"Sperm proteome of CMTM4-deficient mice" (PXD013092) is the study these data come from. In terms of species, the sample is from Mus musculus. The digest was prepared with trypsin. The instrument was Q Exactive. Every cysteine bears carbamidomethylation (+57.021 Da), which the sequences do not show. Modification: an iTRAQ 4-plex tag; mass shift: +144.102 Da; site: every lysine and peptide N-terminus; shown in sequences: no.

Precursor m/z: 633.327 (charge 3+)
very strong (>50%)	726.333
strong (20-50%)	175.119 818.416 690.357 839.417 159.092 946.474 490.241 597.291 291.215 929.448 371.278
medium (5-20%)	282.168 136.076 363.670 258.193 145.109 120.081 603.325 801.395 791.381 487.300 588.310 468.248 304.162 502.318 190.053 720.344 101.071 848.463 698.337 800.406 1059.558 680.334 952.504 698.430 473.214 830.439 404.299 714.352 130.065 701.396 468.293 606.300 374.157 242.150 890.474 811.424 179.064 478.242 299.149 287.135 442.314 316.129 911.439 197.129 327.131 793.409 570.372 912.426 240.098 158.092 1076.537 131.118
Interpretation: HWEEILQQSLWER
Reliability: 99%
Modified residues: only the fixed ones | Calculated mass: 1896.9604 Da | Matched intensity: 65% | Bond coverage: 12 of 12 | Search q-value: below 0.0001
Fragment ions:
mz,ion
175.119,y1 +R
304.162,y2 +E
490.241,y3 +W
603.325,y4 +L
690.357,y5 +S
818.416,y6 +Q
946.474,y7 +Q
1059.558,y8 +L
282.168,b1 +H
468.248,b2 +W
597.291,b3 +E
299.149,b3²⁺
726.333,b4 +E
363.670,b4²⁺
839.417,b5 +I
952.504,b6 +L
158.092,y1-NH3
287.135,y2-NH3
473.214,y3-NH3
800.406,y6-H2O
801.395,y6-NH3
929.448,y7-NH3
698.337,a4
811.424,a5
242.150,int. LQ
316.129,int. WE
101.071,imm. Q
159.092,imm. W
145.109,whole tag